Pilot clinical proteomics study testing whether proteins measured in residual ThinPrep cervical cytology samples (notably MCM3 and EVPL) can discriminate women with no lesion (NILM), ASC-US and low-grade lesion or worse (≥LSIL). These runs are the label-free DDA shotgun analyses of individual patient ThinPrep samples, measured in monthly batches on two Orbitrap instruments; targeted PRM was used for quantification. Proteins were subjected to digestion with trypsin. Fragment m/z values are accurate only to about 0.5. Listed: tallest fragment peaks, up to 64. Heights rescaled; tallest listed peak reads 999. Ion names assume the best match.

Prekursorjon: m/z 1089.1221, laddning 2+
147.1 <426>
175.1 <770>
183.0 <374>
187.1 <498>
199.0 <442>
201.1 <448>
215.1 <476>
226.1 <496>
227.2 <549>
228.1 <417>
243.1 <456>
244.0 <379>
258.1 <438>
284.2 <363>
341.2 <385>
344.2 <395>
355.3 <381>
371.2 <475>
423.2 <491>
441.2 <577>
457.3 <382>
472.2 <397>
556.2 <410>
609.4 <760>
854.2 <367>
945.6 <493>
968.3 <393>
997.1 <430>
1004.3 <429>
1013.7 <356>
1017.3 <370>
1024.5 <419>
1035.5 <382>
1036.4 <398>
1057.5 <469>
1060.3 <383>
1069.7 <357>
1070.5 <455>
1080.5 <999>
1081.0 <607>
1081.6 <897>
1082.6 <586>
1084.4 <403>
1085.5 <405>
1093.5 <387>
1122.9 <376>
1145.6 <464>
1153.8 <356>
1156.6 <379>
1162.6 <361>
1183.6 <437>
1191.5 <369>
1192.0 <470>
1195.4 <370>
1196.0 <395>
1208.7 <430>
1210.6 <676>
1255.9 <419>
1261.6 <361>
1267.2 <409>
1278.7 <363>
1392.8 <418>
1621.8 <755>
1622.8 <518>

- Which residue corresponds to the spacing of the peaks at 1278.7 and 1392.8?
  Here the gap is 114.1, a match for asparagine (N) with its residue mass of 114.0.

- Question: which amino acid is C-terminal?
  That is arginine (R).

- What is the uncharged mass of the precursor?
  A neutral mass of 2176.230 Da follows from (m/z − 1.00728) × 2.

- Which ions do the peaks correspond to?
  175.1: y1 +R | 472.2: y4 +AIL | 609.4: y5 +H | 1035.5: y9 | 1278.7: y12 +SGV | 1392.8: y13 +N | 1621.8: y15 +TQ | 968.3: y18 2+ +TLV | 243.1: b2 +NK | 344.2: b3 +T | 457.3: b4 +L | 556.2: b5 +V | 226.1: b2-NH3 | 215.1: a2 | 1080.5: prec-H2O 2+ | 1622.8: y15 isotope

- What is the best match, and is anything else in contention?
  NKTLVTQNSGVEALIHAILR
Conf.: 99%

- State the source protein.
  Junction plakoglobin (JUP, P14923), residues 425 to 444.

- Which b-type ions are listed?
  b2, b3, b4 and b5.

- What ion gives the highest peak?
  The peak at m/z 1080.5 belongs to prec-H2O 2+, i.e. the whole peptide after loss of water.

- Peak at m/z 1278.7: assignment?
  Identity of m/z 1278.7: y12 - the last 12 residues (SGVEALIHAILR), charge 1+.